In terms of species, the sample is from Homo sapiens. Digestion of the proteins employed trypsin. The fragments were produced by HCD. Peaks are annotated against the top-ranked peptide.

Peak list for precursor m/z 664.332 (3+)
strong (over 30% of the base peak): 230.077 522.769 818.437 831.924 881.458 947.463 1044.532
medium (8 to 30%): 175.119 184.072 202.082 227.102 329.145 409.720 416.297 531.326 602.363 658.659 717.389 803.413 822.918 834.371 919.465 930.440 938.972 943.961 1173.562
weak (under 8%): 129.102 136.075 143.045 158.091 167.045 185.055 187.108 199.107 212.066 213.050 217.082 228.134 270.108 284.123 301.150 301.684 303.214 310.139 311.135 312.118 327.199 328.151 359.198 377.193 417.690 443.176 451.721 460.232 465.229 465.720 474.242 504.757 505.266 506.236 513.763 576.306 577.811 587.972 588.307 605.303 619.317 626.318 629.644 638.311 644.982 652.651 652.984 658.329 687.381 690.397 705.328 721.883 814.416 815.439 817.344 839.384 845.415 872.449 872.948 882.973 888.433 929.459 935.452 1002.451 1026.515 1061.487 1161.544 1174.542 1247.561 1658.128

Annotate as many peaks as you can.
175.12 = y1, 303.21 = y2, 416.30 = y3, 531.33 = y4, 602.36 = y5, 301.68 = y5^2+, 717.39 = y6, 359.20 = y6^2+, 818.44 = y7, 409.72 = y7^2+, 721.88 = y12^2+, 803.41 = y13^2+, 831.92 = y14^2+, 881.46 = y15^2+, 587.97 = y15^3+, 938.97 = y16^2+, 626.32 = y16^3+, 230.08 = b2, 329.15 = b3, 705.33 = b6, 834.37 = b7, 417.69 = b7^2+, 947.46 = b8, 1173.56 = b10, 158.09 = y1-17, 822.92 = y14-18^2+, 872.45 = y15-18^2+, 872.95 = y15-17^2+, 212.07 = b2-18, 213.05 = b2-17, 311.14 = b3-18, 312.12 = b3-17, 817.34 = b7-17, 930.44 = b8-17, 465.23 = b8-18^2+, 465.72 = b8-17^2+, 202.08 = a2, 301.15 = a3, 919.47 = a8, 658.33 = precursor-18^3+, 658.66 = precursor-17^3+, 199.11 = internal-PE-28, 217.08 = internal-TD, 227.10 = internal-PE, 310.14 = internal-PET-18, 328.15 = internal-PET, 377.19 = internal-GYR, 443.18 = internal-PETD, 506.24 = internal-GYRE, 136.08 = imm(Y)

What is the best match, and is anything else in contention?
NDVGYRELPETDADLKR (very strong, 99%)